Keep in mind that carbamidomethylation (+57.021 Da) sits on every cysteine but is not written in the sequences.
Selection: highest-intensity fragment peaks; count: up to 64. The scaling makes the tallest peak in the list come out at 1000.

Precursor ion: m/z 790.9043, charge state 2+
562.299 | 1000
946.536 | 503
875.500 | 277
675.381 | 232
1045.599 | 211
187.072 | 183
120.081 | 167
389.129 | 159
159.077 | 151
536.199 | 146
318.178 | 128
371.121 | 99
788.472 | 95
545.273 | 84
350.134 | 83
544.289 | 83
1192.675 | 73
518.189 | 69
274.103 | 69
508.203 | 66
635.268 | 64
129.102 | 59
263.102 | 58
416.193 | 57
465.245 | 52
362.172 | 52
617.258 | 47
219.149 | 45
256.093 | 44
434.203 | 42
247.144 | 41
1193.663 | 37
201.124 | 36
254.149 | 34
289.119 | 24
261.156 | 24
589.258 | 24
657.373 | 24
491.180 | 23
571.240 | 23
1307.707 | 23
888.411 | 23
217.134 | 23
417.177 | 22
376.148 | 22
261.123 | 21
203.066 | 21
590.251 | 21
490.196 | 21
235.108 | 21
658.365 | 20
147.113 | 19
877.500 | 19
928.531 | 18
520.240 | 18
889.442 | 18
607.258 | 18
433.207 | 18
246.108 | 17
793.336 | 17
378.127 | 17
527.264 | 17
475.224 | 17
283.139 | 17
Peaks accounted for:
ion	m/z
y1 +K	147.113
y2 +N	261.156
y3 +G	318.178
y4 +F	465.245
y5 +P	562.299
y6 +L	675.381
y7 +L	788.472
y8 +S	875.500
y9 +A	946.536
y10 +V	1045.599
y11 +F	1192.675
y12 +D	1307.707
b2 +DA	187.072
b3 +S	274.103
b4 +D	389.129
b5 +F	536.199
b6 +V	635.268
b8 +AS	793.336
y1-H2O	129.102
y5-NH3	545.273
y9-H2O	928.531
b3-H2O	256.093
b4-H2O	371.121
b5-H2O	518.189
b6-H2O	617.258
b9-H2O	888.411
a2	159.077
a3	246.108
a5	508.203
int. SL	201.124
int. SD	203.066
int. FV-CO	219.149
int. DF-CO	235.108
int. FV	247.144
int. DF	263.102
int. SDF	350.134
int. DFV	362.172
int. PFGN	416.193
int. DFVA	433.207
imm F	120.081
Sequences that fit: {"DASDFVASLLPFGNK": "99%"}
Calculated monoisotopic mass: 1579.7882 Da; Precursor error: +3.7 ppm; Explained intensity: 88%; Bonds covered: 13 of 14; Measured neutral mass: 1579.794 Da; Order not shown by the fragments: D1-A2

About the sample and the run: Species: Homo sapiens. Proteolysis was carried out with trypsin. Fragmentation by HCD.